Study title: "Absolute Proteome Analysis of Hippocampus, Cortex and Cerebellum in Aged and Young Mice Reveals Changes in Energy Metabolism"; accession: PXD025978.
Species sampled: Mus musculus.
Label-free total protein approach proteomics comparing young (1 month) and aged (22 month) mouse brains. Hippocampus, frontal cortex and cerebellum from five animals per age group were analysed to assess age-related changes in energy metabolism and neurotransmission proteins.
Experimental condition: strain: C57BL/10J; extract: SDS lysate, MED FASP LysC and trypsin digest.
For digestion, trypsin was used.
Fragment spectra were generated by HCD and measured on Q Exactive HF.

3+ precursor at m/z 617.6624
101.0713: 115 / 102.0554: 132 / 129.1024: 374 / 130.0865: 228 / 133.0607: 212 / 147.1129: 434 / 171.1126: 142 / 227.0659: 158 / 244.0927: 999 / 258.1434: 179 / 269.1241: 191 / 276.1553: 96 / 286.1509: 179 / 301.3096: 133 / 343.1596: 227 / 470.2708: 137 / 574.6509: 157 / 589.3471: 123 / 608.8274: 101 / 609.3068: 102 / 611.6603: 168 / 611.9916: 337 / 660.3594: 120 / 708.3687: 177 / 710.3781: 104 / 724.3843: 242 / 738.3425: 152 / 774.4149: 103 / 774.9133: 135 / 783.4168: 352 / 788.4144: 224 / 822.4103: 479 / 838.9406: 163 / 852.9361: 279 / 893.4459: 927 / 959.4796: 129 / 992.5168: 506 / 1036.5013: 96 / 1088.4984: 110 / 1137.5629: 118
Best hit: ERPPEEVAARLAQQEK - probable, 90%
Modified residues: none | Formula: C78H131N25O27 | Explained intensity: 45% | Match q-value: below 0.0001 | Organism: Mus musculus | Observed mass: 1849.965 Da
Fragment ions: 101.0713: immonium Q; 102.0554: a1; 129.1024: y1-18; 130.0865: y1-17; 147.1129: y1; 258.1434: y2-18; 269.1241: b2-17; 276.1553: y2; 286.1509: b2; 574.6509: y15(3+); 611.6603: precursor-18(3+); 611.9916: precursor-17(3+); 660.3594: b12(2+); 724.3843: b13(2+); 738.3425: b6; 774.4149: y14-18(2+); 774.9133: y14-18(2+)+i; 783.4168: y14(2+); 788.4144: b14(2+); 852.9361: b15(2+)
Further peaks fit a co-eluting peptide: DQVANSAFVER, charge 2, m/z 618.31; its peaks: 244.0927: b2; 343.1596: b3; 708.3687: y6; 822.4103: y7; 893.4459: y8; 992.5168: y9